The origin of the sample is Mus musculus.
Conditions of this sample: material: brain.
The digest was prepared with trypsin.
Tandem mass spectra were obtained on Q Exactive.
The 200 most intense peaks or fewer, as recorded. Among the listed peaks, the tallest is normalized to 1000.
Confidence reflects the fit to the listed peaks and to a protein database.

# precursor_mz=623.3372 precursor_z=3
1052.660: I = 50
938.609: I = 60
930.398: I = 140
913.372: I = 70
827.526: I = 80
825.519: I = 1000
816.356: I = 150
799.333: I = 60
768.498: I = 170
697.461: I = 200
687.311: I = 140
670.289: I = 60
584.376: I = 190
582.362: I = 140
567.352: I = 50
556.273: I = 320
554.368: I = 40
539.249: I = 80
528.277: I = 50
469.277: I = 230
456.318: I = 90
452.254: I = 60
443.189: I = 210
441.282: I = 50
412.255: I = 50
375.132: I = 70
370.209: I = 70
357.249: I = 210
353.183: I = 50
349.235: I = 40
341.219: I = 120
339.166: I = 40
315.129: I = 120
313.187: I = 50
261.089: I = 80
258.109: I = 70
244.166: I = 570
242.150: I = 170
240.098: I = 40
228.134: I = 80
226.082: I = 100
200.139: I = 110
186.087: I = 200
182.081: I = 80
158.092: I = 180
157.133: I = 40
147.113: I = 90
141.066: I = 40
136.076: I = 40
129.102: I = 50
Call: NAEQLMENIGAIQVLPK
P(correct): 99%
Monoisotopic mass: 1866.9873 Da | Error: +1.3 ppm | Backbone bonds with an ion: 15 of 16 | Protein: Voltage-gated potassium channel subunit beta-2 (Kcnab2, P62482) | Residues: 326-342 | Neutral mass: 1866.990 Da | Termini: one end was not made by the enzyme | Residues whose order the peaks leave open: N1-A2
Fragment matches: {"129.102": "y1-H2O", "147.113": "y1", "158.092": "a2", "186.087": "b2", "200.139": "int(NI-CO)", "228.134": "int(NI)", "240.098": "int(EQ-H2O)", "242.150": "int(QL)", "244.166": "y2", "258.109": "int(EQ)", "261.089": "int(ME)", "313.187": "int(AIQ)", "315.129": "b3", "341.219": "int(IQV)", "349.235": "y6(2+)", "357.249": "y3", "370.209": "int(GAIQ)", "375.132": "int(MEN)", "412.255": "int(AIQV)", "443.189": "b4", "456.318": "y4", "528.277": "a5", "539.249": "b5-NH3", "556.273": "b5", "567.352": "y5-NH3", "584.376": "y5", "670.289": "b6-NH3", "687.311": "b6", "697.461": "y6", "768.498": "y7", "799.333": "b7-NH3", "816.356": "b7", "825.519": "y8", "913.372": "b8-NH3", "930.398": "b8", "938.609": "y9"}